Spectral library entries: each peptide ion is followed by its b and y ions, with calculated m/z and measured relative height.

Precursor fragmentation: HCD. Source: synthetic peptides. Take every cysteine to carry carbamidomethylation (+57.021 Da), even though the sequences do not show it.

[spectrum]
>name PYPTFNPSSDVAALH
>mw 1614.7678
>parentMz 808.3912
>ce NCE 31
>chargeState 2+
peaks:
1) 156.077, 100.0 y1
2) 261.123, 35.0 b2
3) 269.161, 23.0 y2
4) 340.198, 11.0 y3
5) 358.176, 2.0 b3
6) 411.235, 12.0 y4
7) 448.727, 8.0 y9^2
8) 459.224, 5.0 b4
9) 510.303, 13.0 y5
10) 606.292, 5.0 b5
11) 625.330, 3.0 y6
12) 678.333, 81.0 y13^2
13) 712.362, 7.0 y7
14) 720.335, 9.0 b6
15) 759.865, 12.0 y14^2
16) 799.394, 13.0 y8
17) 896.447, 84.0 y9
18) 1010.490, 22.0 y10
19) 1106.479, 5.0 b10
20) 1157.559, 18.0 y11
21) 1258.606, 10.0 y12
22) 1347.622, 2.0 b13
23) 1355.659, 27.0 y13
24) 1460.706, 3.0 b14

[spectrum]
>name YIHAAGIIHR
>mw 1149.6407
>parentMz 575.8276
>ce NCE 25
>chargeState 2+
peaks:
1) 175.119, 4.0 y1
2) 277.155, 2.0 b2
3) 312.178, 2.0 y2
4) 414.214, 20.0 b3
5) 425.262, 4.0 y3
6) 437.754, 100.0 y8^2
7) 485.251, 8.0 b4
8) 494.296, 6.0 y9^2
9) 538.346, 2.0 y4
10) 556.288, 6.0 b5
11) 595.367, 13.0 y5
12) 613.309, 2.0 b6
13) 666.405, 21.0 y6
14) 726.393, 3.0 b7
15) 737.442, 28.0 y7
16) 839.477, 1.0 b8
17) 874.501, 12.0 y8
18) 976.536, 2.0 b9

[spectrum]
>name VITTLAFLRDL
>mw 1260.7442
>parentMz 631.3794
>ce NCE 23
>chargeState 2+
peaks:
1) 213.160, 66.7 b2
2) 247.129, 16.7 y2
3) 314.207, 23.3 b3
4) 403.230, 23.3 y3
5) 415.255, 16.7 b4
6) 508.319, 13.3 b9^2
7) 516.314, 26.7 y4
8) 525.303, 26.7 y9^2
9) 528.339, 26.7 b5
10) 565.832, 13.3 b10^2
11) 599.376, 20.0 b6
12) 663.382, 50.0 y5
13) 734.420, 100.0 y6
14) 746.445, 6.7 b7
15) 847.504, 23.3 y7
16) 948.551, 23.3 y8
17) 1015.630, 13.3 b9
18) 1049.599, 80.0 y9
19) 1130.657, 3.3 b10

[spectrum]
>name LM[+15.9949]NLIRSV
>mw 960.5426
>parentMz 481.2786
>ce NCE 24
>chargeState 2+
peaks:
1) 118.086, 7.7 y1
2) 205.118, 5.8 y2
3) 261.127, 42.3 b2
4) 361.219, 21.2 y3
5) 375.170, 13.5 b3
6) 379.223, 9.6 b6^2
7) 422.739, 9.6 b7^2
8) 424.737, 21.2 y7^2
9) 474.303, 28.9 y4
10) 488.254, 13.5 b4
11) 587.388, 11.5 y5
12) 601.338, 3.8 b5
13) 701.430, 100.0 y6
14) 757.439, 5.8 b6
15) 844.471, 11.5 b7
16) 848.466, 17.3 y7

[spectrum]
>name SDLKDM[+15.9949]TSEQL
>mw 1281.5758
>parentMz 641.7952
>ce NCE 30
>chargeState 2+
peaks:
1) 132.102, 71.7 y1
2) 203.066, 78.3 b2
3) 260.160, 100.0 y2
4) 316.150, 18.3 b3
5) 404.181, 18.3 b7^2
6) 444.245, 11.7 b4
7) 447.697, 15.0 b8^2
8) 512.219, 33.3 b9^2
9) 559.272, 35.0 b5
10) 577.283, 23.3 y5
11) 706.308, 48.3 b6
12) 807.355, 70.0 b7
13) 894.387, 53.3 b8
14) 967.440, 28.3 y8
15) 1023.430, 86.7 b9
16) 1151.489, 20.0 b10

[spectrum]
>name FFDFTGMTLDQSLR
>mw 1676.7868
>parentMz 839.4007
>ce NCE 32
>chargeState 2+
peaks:
1) 175.119, 11.0 y1
2) 288.203, 2.0 y2
3) 295.144, 25.0 b2
4) 375.235, 8.0 y3
5) 410.171, 63.0 b3
6) 503.294, 41.0 y4
7) 557.239, 2.0 b4
8) 618.321, 18.0 y5
9) 731.405, 16.0 y6
10) 832.452, 45.0 y7
11) 963.493, 24.0 y8
12) 1020.514, 100.0 y9
13) 1121.562, 77.0 y10
14) 1268.630, 27.0 y11
15) 1383.657, 53.0 y12

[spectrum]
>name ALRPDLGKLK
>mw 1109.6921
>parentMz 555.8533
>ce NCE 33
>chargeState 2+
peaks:
1) 147.113, 63.0 y1
2) 185.128, 8.0 b2
3) 260.197, 39.0 y2
4) 277.158, 2.0 b5^2
5) 341.230, 18.0 b3
6) 388.292, 4.0 y3
7) 426.259, 8.0 b8^2
8) 445.313, 4.0 y4
9) 463.793, 3.0 y8^2
10) 482.801, 47.0 b9^2
11) 520.335, 3.0 y9^2
12) 553.309, 56.0 b5
13) 558.397, 19.0 y5
14) 666.393, 19.0 b6
15) 723.415, 57.0 b7
16) 770.477, 15.0 y7
17) 851.510, 100.0 b8
18) 964.594, 32.0 b9

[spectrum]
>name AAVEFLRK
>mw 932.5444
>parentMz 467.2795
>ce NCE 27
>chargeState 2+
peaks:
1) 143.081, 28.0 b2
2) 147.113, 6.0 y1
3) 242.150, 20.0 b3
4) 282.187, 2.0 y4^2
5) 303.214, 6.0 y2
6) 346.708, 7.0 y5^2
7) 371.193, 7.0 b4
8) 396.242, 100.0 y6^2
9) 416.298, 11.0 y3
10) 431.761, 39.0 y7^2
11) 518.261, 2.0 b5
12) 563.366, 54.0 y4
13) 692.409, 99.0 y5
14) 787.446, 4.0 b7
15) 791.477, 53.0 y6
16) 862.515, 5.0 y7

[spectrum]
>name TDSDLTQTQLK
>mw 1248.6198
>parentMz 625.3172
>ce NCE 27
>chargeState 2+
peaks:
1) 147.113, 12.0 y1
2) 217.082, 74.0 b2
3) 260.197, 12.0 y2
4) 304.114, 12.0 b3
5) 388.255, 8.0 y3
6) 416.250, 3.0 y7^2
7) 419.141, 29.0 b4
8) 489.303, 26.0 y4
9) 517.280, 4.0 y9^2
10) 532.225, 14.0 b5
11) 617.362, 29.0 y5
12) 633.273, 4.0 b6
13) 718.409, 100.0 y6
14) 761.331, 2.0 b7
15) 831.493, 36.0 y7
16) 862.379, 1.0 b8
17) 946.520, 27.0 y8
18) 990.437, 2.0 b9
19) 1033.552, 78.0 y9
20) 1103.521, 2.0 b10
21) 1148.579, 8.0 y10

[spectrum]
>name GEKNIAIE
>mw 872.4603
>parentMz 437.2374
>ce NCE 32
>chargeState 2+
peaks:
1) 148.060, 100.0 y1
2) 187.071, 4.0 b2
3) 261.145, 35.0 y2
4) 307.169, 1.0 b6^2
5) 315.166, 8.0 b3
6) 429.209, 20.0 b4
7) 542.293, 38.0 b5
8) 613.330, 64.0 b6
9) 687.404, 6.0 y6
10) 726.414, 8.0 b7

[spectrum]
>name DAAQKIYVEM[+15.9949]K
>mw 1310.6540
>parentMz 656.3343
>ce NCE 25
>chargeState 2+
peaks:
1) 147.113, 23.0 y1
2) 187.071, 45.0 b2
3) 258.108, 47.0 b3
4) 294.148, 92.0 y2
5) 386.167, 45.0 b4
6) 423.191, 37.0 y3
7) 445.243, 2.0 b8^2
8) 463.754, 6.0 y7^2
9) 509.764, 7.0 b9^2
10) 514.262, 16.0 b5
11) 522.259, 30.0 y4
12) 527.784, 31.0 y8^2
13) 563.302, 88.0 y9^2
14) 583.282, 5.0 b10^2
15) 598.821, 100.0 y10^2
16) 627.346, 65.0 b6
17) 685.323, 86.0 y5
18) 790.409, 29.0 b7
19) 798.407, 86.0 y6
20) 889.478, 31.0 b8
21) 926.502, 60.0 y7
22) 1018.520, 51.0 b9
23) 1054.560, 19.0 y8
24) 1125.597, 7.0 y9
25) 1165.556, 15.0 b10